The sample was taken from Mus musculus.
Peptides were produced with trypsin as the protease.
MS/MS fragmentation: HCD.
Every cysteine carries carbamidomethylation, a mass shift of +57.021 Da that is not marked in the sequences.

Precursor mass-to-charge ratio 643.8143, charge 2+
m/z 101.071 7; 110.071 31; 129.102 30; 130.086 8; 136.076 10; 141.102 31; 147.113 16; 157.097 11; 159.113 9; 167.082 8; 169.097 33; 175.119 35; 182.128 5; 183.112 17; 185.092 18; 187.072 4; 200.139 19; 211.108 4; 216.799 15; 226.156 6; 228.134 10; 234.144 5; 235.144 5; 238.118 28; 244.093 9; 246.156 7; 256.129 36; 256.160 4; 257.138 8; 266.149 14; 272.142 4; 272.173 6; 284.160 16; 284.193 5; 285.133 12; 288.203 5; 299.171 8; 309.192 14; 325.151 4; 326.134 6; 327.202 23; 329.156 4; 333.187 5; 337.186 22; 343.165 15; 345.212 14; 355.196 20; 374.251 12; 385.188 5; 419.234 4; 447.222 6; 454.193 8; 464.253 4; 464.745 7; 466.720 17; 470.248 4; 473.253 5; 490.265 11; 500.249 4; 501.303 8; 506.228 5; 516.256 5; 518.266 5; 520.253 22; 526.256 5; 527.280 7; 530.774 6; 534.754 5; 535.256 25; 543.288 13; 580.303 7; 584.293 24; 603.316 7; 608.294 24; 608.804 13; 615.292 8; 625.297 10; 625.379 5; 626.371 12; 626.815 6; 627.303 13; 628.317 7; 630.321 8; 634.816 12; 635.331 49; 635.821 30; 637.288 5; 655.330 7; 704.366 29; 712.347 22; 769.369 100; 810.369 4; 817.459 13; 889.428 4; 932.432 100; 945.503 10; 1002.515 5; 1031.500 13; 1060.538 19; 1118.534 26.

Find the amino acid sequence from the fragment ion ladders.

Precursor m/z = 643.8143, charge = 2+, neutral mass = 1285.614 Da.

With water plus a proton (19.018) as the starting point, the y ladder from the C-terminus reads:
y1 175.119: +156.101 = R
y3 333.187: +158.068 = perhaps A + S, or G + T (order unknown)
y4 470.248: +137.061 = H
y 584.293: +114.045 = a mass that would fit N, or G + G
y 655.330: +71.037 = A
y 712.347: +57.017 = G
y 769.369: +57.022 = G
y 932.432: +163.063 = Y
y 1031.500: +99.068 = V
y 1118.534: +87.034 = S
From the last y ion to the intact peptide (MH+): 168.09 = perhaps A + P (order unknown)

b ladder, starting at 1.007 for a proton, read from the N-terminus:
b2 169.097: +168.090 = perhaps A + P (order unknown)
b3 256.129: +87.032 = S
b4 355.196: +99.067 = V
b5 518.266: +163.070 = Y

These singly charged ions give only part of the sequence: [168.090 Da]SVYGGA[114.045 Da]H[158.068 Da]R.

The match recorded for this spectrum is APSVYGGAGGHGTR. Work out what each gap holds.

AP weighs 168.090, for the gap of 168.090.
GG weighs 114.043, for the gap of 114.045.
GT weighs 158.069, for the gap of 158.068.
Peptide mass: 1285.616 Da (calculated).

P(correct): 99%
Fragment ions: 110.07 imm H, 136.08 imm Y, 141.10 a2, 157.10 internal PS-CO, 167.08 internal PS-H2O, 169.10 b2, 175.12 y1, 185.09 internal PS, 228.13 a3, 238.12 b3-H2O, 256.13 b3, 266.15 internal PSV-H2O, 284.16 internal PSV, 327.20 a4, 333.19 y3, 337.19 b4-H2O, 355.20 b4, 385.19 y9^2, 447.22 internal PSVY, 466.72 y10^2, 470.25 y4, 490.27 a5, 500.25 b5-H2O, 516.26 y11^2, 518.27 b5, 584.29 y6, 608.29 y13^2, 634.82 precursor-H2O^2, 655.33 y7, 712.35 y8, 769.37 y9, 932.43 y10, 1031.50 y11, 1118.53 y12